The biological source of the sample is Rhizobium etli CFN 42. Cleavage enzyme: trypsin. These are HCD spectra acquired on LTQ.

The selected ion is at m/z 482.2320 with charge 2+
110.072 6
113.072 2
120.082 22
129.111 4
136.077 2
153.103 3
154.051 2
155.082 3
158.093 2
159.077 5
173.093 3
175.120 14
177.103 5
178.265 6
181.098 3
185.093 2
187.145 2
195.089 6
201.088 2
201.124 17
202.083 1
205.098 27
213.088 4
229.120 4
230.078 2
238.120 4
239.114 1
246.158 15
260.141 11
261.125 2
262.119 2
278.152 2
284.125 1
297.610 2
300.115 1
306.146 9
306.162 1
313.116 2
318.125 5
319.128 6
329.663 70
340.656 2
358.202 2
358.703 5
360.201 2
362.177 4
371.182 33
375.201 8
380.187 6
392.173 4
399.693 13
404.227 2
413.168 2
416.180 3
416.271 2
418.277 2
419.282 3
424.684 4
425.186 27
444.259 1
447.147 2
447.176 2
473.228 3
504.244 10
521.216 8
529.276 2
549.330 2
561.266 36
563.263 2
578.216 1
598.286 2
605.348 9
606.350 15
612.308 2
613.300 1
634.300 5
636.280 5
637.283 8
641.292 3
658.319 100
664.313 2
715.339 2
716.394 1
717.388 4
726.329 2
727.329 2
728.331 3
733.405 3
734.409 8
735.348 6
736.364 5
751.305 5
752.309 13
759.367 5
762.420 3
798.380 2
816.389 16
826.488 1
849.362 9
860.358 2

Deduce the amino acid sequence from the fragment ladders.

The uncharged mass of the precursor at m/z 482.2320 (2+) is 962.449 Da.

The y series goes from the C-terminus, and its starting value is water plus a proton (19.018):
y1 175.120: +156.102 = R
y2 246.158: +71.038 = A
y3 375.201: +129.043 = E
y4 504.244: +129.043 = E
y5 561.266: +57.022 = G
y6 658.319: +97.053 = P
y7 759.367: +101.048 = T
y8 816.389: +57.022 = G
Remainder from the last y ion to MH+: 147.07 = F

b series, read from the N-terminus, beginning at a proton (1.007):
b2 205.098: +204.091 = a mass that would fit F + G
b3 306.146: +101.048 = T

The peptide matched here is FGTPGEEAR; its mass is calculated as 962.446 Da.

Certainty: 0.99
Annotation:
F immonium: 120.082
int. PG: 155.082
y1-NH3: 158.093
int. GT: 159.077
int. EA-CO: 173.093
y1: 175.120
a2: 177.103
int. EA: 201.088
b2: 205.098
y2: 246.158
a3: 278.152
int. PGE: 284.125
b3: 306.146
y6++: 329.663
y7-H2O++: 371.182
y3: 375.201
y7++: 380.187
y8-H2O++: 399.693
int. PGEE: 413.168
precursor-H2O++: 473.228
y4: 504.244
y5: 561.266
y6-NH3: 641.292
y6: 658.319
y7: 759.367
y8-H2O: 798.380
y8: 816.389